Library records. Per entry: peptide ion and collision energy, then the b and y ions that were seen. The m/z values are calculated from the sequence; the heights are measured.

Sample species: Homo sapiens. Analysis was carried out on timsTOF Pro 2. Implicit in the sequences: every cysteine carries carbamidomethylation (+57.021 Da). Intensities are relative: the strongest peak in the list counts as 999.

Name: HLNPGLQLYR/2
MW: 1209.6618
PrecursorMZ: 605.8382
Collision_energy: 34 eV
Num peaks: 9
251.150 940 b2
462.246 270 b4
519.267 517 b5
579.325 118 y4
692.409 306 y5
749.430 494 y6
846.483 999 y7
960.526 717 y8
1073.610 270 y9

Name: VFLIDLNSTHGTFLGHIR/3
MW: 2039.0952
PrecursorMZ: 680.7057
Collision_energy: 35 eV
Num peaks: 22
247.144 645 b2
360.228 88 b3
425.262 433 y3
482.283 203 y4
519.286 221 y9 2+
569.809 239 y10 2+
595.367 752 y5
613.325 318 y11 2+
670.347 362 y12 2+
723.375 230 b13 2+
726.889 690 y13 2+
742.436 575 y6
784.402 203 y14 2+
840.944 486 y15 2+
843.484 212 y7
897.487 477 y16 2+
900.505 999 y8
902.498 619 b8
971.021 778 y17 2+
1037.564 548 y9
1138.612 212 y10
1225.644 212 y11

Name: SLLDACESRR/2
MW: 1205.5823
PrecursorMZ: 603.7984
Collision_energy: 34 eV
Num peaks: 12
314.207 348 b3
331.220 863 y2
418.252 303 y3
429.234 348 b4
547.295 333 y4
707.325 484 y5
778.362 848 y6
789.345 439 b7
876.377 969 b8
893.389 333 y7
1006.473 681 y8
1032.478 999 b9

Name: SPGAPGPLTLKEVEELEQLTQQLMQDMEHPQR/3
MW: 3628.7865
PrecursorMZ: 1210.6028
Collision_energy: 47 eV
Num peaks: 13
313.151 274 b4
400.230 999 y3
537.289 250 y4
642.795 630 y10 2+
797.372 119 y6
912.399 131 y7
1040.458 262 y8
1247.699 297 b13
1359.705 285 b25 2+
1547.260 285 b28 2+
1641.747 262 y13
1659.329 511 y28 2+
1694.847 440 y29 2+

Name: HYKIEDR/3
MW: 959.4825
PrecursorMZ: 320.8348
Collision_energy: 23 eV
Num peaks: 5
290.146 999 y2
301.130 398 b2
419.188 140 y3
532.273 398 y4
660.367 580 y5